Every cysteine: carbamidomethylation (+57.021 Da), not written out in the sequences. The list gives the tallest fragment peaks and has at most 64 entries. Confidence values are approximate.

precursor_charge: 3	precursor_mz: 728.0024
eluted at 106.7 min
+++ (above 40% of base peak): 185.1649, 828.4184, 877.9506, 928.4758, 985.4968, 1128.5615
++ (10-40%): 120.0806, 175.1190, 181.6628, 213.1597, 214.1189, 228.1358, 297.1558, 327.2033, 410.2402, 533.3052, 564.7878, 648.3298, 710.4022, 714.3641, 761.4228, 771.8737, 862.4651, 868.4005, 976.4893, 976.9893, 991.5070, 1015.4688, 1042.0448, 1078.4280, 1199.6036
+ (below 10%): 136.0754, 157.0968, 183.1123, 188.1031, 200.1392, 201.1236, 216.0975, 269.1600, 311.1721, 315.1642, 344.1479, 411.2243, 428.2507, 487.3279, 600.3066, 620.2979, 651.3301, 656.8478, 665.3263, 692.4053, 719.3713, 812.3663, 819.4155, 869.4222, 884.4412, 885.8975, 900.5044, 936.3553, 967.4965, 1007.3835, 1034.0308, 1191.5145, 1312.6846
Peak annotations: 936.3553 y7 | 1007.3835 y8 | 1078.4280 y9 | 1191.5145 y10 | 812.3663 y14 2+ | 885.8975 y15 2+ | 157.0968 a2 | 120.0806 imm F
Candidate peptides:
* SPNIFFADVLAAHDDFCDK - 90%
PTMs: only the fixed ones | Elemental formula: C98H140N24O31S | Calculated monoisotopic mass: 2180.9837 Da | Precursor mass error: +0.8 ppm | Matched intensity: 7% | Bond coverage: 6 of 18 | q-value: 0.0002 | Organism: Mycobacterium tuberculosis | Measured neutral mass: 2180.985 Da | Order not fixed by the main ion series: S1-I4, F6-V9, H13-K19
Likely co-fragmented peptide: VLNTVLDDLAHETLDASTVR/3 at m/z 728.05, with 175.1190 y1 | 213.1597 b2 | 327.2033 b3 | 428.2507 b4 | 533.3052 y5 | 648.3298 y6 | 761.4228 y7 | 862.4651 y8 | 991.5070 y9 | 1128.5615 y10 | 1199.6036 y11 | 1312.6846 y12

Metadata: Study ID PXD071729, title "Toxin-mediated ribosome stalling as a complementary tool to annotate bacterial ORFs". This one is from Mycobacterium tuberculosis H37Rv. The proteins had been digested by trypsin. Instrument: Orbitrap Eclipse.